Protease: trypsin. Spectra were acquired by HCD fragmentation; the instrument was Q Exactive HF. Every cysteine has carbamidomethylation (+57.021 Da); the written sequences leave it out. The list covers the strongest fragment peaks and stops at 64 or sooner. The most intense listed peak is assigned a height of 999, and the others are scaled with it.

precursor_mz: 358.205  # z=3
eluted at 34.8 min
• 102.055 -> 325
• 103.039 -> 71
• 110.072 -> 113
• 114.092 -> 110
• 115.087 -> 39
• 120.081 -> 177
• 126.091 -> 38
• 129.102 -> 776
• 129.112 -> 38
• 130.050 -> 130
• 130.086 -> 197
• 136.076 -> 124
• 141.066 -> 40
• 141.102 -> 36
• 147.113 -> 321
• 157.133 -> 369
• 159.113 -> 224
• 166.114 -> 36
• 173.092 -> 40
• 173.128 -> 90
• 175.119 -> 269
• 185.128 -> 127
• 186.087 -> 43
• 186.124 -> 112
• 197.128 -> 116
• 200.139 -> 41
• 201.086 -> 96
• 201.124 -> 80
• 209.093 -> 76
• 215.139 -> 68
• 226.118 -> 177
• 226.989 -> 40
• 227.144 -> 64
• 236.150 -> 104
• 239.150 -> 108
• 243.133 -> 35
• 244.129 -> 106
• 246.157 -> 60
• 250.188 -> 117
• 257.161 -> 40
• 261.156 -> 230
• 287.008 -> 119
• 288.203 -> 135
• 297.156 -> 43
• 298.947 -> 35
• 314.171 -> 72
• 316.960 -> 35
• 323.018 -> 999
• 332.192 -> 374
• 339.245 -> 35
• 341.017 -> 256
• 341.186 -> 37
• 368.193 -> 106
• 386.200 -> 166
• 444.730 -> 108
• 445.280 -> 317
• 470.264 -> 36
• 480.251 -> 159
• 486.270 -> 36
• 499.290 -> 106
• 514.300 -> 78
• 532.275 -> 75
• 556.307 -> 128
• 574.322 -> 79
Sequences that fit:
* GKAELELANK	almost certain
Mods: none
Formula: C46H81N13O16
Bond coverage: 8 of 9
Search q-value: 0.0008
Precursor neutral mass: 1071.593 Da
Interpreted peaks: 129.102 is y_1-H2O, 332.192 is y_3, 102.055 is imm. E, 147.113 is y_1, 445.280 is y_4, 261.156 is y_2, 130.086 is y_1-NH3, 120.081 is b_3-H2O(2+), 386.200 is b_4, 556.307 is y_5-H2O, 186.124 is b_2, 239.150 is b_3-H2O, 499.290 is b_5, 244.129 is y_2-NH3, 368.193 is b_4-H2O, 574.322 is y_5, 314.171 is internal-AEL, 257.161 is b_3